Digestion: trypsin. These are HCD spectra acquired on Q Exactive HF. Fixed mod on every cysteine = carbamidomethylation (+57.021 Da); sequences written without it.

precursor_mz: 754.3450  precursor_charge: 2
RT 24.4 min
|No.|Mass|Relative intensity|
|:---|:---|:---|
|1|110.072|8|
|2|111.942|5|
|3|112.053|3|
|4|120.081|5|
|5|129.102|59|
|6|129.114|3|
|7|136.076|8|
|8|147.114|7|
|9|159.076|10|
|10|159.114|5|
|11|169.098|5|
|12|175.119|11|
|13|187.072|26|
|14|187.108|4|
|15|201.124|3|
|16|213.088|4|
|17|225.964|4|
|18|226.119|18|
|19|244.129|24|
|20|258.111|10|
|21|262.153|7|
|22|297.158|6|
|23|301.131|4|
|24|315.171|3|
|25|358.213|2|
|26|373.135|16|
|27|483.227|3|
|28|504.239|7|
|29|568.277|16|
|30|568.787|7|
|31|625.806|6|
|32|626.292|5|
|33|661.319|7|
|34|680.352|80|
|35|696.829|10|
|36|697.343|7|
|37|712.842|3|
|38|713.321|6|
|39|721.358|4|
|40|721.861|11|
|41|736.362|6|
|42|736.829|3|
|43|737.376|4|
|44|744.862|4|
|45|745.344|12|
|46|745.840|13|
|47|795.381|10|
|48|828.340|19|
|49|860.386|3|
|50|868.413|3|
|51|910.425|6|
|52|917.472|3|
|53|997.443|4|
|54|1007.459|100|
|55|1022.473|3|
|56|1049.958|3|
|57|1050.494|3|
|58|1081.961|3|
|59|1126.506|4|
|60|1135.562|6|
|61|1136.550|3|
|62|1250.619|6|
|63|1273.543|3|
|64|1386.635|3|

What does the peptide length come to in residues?
It contains 13 residues.

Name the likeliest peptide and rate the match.
DAADKPDDPNFFR
Confidence in the match: very high
Alternative assignments: -

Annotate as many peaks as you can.
175.119 -> y1 +R | 680.352 -> y5 | 795.381 -> y6 +D | 1007.459 -> y8 +PD | 504.239 -> y8++ | 1135.562 -> y9 +K | 568.277 -> y9++ | 625.806 -> y10++ +D | 661.319 -> y11++ +A | 696.829 -> y12++ +A | 187.072 -> b2 +DA | 258.111 -> b3 +A | 373.135 -> b4 +D | 713.321 -> b7 +KPD | 828.340 -> b8 +D | 483.227 -> b5-H2O | 159.076 -> a2 | 745.344 -> p-H2O++ | 745.840 -> p-NH3++ | 213.088 -> internal-PD | 244.129 -> internal-DK | 120.081 -> imm. F | 129.114 -> imm. R

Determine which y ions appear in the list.
y1, y5, y6, y8, y9, y10, y11 and y12.